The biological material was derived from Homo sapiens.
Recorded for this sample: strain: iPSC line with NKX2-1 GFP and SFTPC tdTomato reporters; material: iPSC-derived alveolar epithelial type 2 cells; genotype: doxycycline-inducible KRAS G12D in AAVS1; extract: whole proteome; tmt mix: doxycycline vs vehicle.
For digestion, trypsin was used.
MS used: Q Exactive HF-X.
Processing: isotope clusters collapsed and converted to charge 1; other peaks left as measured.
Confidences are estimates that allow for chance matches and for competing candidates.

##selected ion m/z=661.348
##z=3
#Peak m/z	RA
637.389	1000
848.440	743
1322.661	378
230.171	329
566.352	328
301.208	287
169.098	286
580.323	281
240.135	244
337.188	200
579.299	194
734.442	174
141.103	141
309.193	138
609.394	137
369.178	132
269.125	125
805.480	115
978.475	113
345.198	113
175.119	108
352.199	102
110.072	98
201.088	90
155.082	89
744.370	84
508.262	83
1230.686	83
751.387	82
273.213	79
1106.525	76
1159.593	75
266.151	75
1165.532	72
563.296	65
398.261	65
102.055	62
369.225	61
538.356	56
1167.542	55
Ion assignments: imm E 102.055, int PA-CO 141.103, int PG 155.082, int PA 169.098, y1 175.119, int AE 201.088, intact tag 230.171, int PAA 240.135, int PPA 266.151, int PGN 269.125, a1 273.213, b1 301.208, int PPAA 337.188, y3-NH3 352.199, int PAAE 369.178, y3 369.225, b2 398.261, a4 538.356, y6-NH3 563.296, b4 566.352, y6 580.323, a5 609.394, b5 637.389, b6 734.442, y16++ 744.370, y8 751.387, b7 805.480, y9 848.440, y11 1106.525
Peptide call: (tmt)-APPAAPAAEEPGNPGGPPR
Assignment confidence: firm
Modified residues: a TMT 6/10/11-plex tag on the N-terminus
Calculated monoisotopic mass: 1981.0220 Da
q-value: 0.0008
From protein: Isoform 2 of NHS-like protein 3 (NHSL3, Q9P206-2)